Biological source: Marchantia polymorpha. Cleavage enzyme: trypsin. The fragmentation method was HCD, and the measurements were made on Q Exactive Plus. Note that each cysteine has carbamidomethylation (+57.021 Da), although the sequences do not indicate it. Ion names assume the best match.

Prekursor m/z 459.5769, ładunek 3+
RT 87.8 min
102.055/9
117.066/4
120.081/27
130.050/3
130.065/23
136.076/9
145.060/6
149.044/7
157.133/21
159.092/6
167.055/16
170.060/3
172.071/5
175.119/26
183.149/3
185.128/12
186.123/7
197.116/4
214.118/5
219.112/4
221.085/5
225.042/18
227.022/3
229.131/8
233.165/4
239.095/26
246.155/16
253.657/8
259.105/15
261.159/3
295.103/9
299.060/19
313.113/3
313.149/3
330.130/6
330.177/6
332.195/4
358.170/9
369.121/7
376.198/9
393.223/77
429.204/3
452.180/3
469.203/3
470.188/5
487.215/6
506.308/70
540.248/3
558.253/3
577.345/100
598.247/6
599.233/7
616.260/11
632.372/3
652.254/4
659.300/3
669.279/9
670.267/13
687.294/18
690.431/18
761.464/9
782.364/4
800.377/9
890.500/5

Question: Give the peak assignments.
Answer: 175.119 is y1 +R, 246.155 is y2 +A, 393.223 is y3 +F, 197.116 is y3^2, 506.308 is y4 +L, 253.657 is y4^2, 577.345 is y5 +A, 690.431 is y6 +L, 761.464 is y7 +A, 890.500 is y8 +E, 145.060 is b2 +SG, 259.105 is b3 +N, 358.170 is b4 +V, 487.215 is b5 +E, 616.260 is b6 +E, 687.294 is b7 +A, 800.377 is b8 +L, 229.131 is y2-NH3, 376.198 is y3-NH3, 469.203 is b5-H2O, 470.188 is b5-NH3, 598.247 is b6-H2O, 599.233 is b6-NH3, 669.279 is b7-H2O, 670.267 is b7-NH3, 782.364 is b8-H2O, 117.066 is a2, 330.177 is a4, 659.300 is a7, 157.133 is int. AL-CO, 172.071 is int. GN, 185.128 is int. AL, 186.123 is int. NV-CO, 214.118 is int. NV, 219.112 is int. FA, 233.165 is int. LF-CO, 261.159 is int. LF, 330.130 is int. EEA, 332.195 is int. ALF, 102.055 is imm E, 120.081 is imm F

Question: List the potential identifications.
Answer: SGNVEEALALFAR
P(correct): 99%

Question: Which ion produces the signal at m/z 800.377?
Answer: That peak, m/z 800.377, is b8: the first 8 residues (SGNVEEAL), charge 1+.

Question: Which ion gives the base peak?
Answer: The ion y5 gives the peak at m/z 577.345; it corresponds to the last 5 residues (ALFAR), charge 1+.